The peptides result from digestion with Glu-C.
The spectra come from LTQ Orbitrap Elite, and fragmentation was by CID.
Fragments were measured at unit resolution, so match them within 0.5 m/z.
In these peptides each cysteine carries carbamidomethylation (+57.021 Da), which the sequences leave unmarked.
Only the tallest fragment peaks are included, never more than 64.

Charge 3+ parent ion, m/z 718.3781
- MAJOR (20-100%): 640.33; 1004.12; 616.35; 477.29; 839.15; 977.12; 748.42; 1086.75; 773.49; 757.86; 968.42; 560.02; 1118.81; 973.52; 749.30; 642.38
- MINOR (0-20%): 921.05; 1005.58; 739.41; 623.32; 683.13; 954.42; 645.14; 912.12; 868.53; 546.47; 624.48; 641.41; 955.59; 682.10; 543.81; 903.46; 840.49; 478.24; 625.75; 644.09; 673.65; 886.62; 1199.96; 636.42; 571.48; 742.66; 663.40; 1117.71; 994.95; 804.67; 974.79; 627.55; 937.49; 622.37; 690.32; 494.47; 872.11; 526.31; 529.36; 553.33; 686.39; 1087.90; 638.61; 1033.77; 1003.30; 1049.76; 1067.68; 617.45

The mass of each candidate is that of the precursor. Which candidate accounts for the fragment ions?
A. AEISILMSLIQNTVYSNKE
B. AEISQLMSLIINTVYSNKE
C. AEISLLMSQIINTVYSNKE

Select B (AEISQLMSLIINTVYSNKE).

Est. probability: 0.99
Ions assigned:
  477.29 y4
  478.24 y4 isotope
  529.36 b5
  543.81 b10++
  622.37 y5-H2O
  623.32 y5-NH3
  638.61 y11-H2O++
  640.33 y5
  641.41 y5 isotope
  642.38 b6
  739.41 y6
  748.42 b14-H2O++
  757.86 b14++
  773.49 b7
  839.15 b15++
  840.49 y7
  937.49 y8-NH3
  954.42 y8
  955.59 y8 isotope
  973.52 b9
  977.12 y17++
  1067.68 y9
  1086.75 b10
  1087.90 b10 isotope